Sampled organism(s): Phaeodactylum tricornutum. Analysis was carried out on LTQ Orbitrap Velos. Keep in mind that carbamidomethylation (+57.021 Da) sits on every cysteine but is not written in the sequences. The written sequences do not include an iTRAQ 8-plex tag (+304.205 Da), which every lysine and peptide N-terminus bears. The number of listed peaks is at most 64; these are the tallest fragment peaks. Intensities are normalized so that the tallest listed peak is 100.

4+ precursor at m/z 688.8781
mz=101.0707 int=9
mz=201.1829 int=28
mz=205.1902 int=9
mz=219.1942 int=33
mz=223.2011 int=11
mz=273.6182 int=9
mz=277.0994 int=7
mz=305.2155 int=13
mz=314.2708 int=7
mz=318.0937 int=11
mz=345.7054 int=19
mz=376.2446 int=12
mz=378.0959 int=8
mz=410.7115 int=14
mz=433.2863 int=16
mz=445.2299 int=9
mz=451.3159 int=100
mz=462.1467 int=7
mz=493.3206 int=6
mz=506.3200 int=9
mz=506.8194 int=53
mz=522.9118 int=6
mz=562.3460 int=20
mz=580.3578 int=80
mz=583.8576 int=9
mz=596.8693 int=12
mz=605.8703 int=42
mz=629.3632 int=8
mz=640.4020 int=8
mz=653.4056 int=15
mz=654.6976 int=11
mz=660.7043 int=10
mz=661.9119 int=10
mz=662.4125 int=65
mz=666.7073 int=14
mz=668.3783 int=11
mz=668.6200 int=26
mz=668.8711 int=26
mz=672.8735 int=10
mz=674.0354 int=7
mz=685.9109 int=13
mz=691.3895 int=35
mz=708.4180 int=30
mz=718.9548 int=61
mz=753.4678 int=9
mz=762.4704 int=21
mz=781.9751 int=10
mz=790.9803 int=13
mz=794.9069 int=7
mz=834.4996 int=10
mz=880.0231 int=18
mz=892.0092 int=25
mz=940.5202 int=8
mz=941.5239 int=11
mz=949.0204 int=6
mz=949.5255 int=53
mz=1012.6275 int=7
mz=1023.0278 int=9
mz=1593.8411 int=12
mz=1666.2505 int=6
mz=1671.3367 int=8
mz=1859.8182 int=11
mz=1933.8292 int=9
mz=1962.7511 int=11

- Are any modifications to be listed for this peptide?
  Yes, it carries oxidation on M14.

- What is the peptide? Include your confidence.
  AGKFPTLLSGSDDM[+15.9949]QEK [almost certain, 99%]

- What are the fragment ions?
  101.0707 imm Q, 305.2155 cleaved tag, 318.0937 internal SDD, 345.7054 y3-18(2+), 376.2446 b1, 378.0959 internal DDM[+15.9949], 451.3159 y1, 506.8194 b4(2+), 562.3460 y2-18, 580.3578 y2, 596.8693 b6-18(2+), 605.8703 b6(2+), 653.4056 b7-18(2+), 662.4125 b7(2+), 672.8735 precursor-64(4+), 691.3895 y3-17, 708.4180 y3, 718.9548 b8(2+), 753.4678 b9-18(2+), 762.4704 b9(2+), 781.9751 b10-18(2+), 790.9803 b10(2+), 834.4996 b11(2+), 892.0092 b12(2+), 940.5202 b13-18(2+), 949.5255 b13(2+), 1012.6275 b4, 1023.0278 b14(2+)

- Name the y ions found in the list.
  y1, y2 and y3.